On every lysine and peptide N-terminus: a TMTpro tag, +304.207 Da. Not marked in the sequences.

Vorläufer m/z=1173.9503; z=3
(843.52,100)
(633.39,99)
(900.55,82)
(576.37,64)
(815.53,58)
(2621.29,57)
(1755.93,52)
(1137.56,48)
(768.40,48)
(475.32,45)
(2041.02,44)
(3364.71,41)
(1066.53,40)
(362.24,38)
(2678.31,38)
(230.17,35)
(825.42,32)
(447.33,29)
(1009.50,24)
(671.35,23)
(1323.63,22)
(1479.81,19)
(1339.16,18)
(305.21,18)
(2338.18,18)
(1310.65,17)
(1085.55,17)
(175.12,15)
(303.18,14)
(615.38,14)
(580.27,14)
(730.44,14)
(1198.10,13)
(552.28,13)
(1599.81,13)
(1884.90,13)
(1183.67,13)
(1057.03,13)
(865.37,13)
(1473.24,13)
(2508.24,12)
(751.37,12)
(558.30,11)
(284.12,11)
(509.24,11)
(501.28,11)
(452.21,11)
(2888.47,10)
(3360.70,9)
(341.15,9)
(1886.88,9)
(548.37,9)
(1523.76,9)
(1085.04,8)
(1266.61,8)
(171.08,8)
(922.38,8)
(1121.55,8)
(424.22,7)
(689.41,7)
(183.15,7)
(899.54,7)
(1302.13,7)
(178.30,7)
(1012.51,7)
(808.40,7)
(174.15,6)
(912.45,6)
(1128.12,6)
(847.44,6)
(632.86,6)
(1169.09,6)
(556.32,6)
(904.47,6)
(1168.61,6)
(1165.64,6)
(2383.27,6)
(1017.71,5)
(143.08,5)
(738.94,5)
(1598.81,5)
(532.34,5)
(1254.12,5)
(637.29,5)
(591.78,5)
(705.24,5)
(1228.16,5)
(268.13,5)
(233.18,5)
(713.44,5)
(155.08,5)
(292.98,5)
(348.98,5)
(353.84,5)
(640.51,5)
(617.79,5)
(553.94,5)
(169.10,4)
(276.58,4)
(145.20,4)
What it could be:
1. GLTGPIGP[Oxidation]P[Oxidation]GPAGAP[Oxidation]GDKGEAGPSGPP[Oxidation]GPTGAR | likely
Interpreted peaks:
m/z 175.12: y1
m/z 303.18: y3
m/z 501.28: y5
m/z 558.30: y6
m/z 671.35: y7
m/z 768.40: y8
m/z 825.42: y9
m/z 912.45: y10
m/z 1009.50: y11
m/z 1066.53: y12
m/z 1137.56: y13
m/z 1266.61: y14
m/z 1323.63: y15
m/z 1755.93: y16
m/z 2041.02: y19
m/z 1085.04: y21++
m/z 1169.09: y23++
m/z 1254.12: y25++
m/z 1310.65: y26++
m/z 1339.16: y27++
m/z 362.24: b1
m/z 475.32: b2
m/z 576.37: b3
m/z 633.39: b4
m/z 730.44: b5
m/z 843.52: b6
m/z 900.55: b7
m/z 1183.67: b10
m/z 1479.81: b14
m/z 2383.27: b20
m/z 751.37: y8-NH3
m/z 808.40: y9-NH3
m/z 1012.51: y19-NH3++
m/z 1302.13: y26-NH3++
m/z 615.38: b4-H2O
m/z 447.33: a2
m/z 548.37: a3
m/z 815.53: a6
m/z 143.08: GP[Oxidation]-CO internal
m/z 155.08: GP internal
m/z 169.10: PA internal
m/z 171.08: GP[Oxidation] internal
m/z 268.13: P[Oxidation]GP internal
m/z 284.12: GP[Oxidation]P[Oxidation] internal
m/z 341.15: GP[Oxidation]P[Oxidation]G internal
m/z 452.21: P[Oxidation]P[Oxidation]GPA internal
m/z 509.24: P[Oxidation]P[Oxidation]GPAG internal
m/z 904.47: P[Oxidation]GDKGE internal
m/z 305.21: tag ion
m/z 1085.55: y21++ iso1

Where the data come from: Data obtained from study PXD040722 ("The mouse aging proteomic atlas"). Species sampled: Mus musculus. Recorded for this sample: strain: C57BL/6J; genotype: wild type; mixed in run: ages 6, 15, 24 and 30 months. Cleavage enzyme: trypsin. Instrument: Orbitrap Fusion Lumos.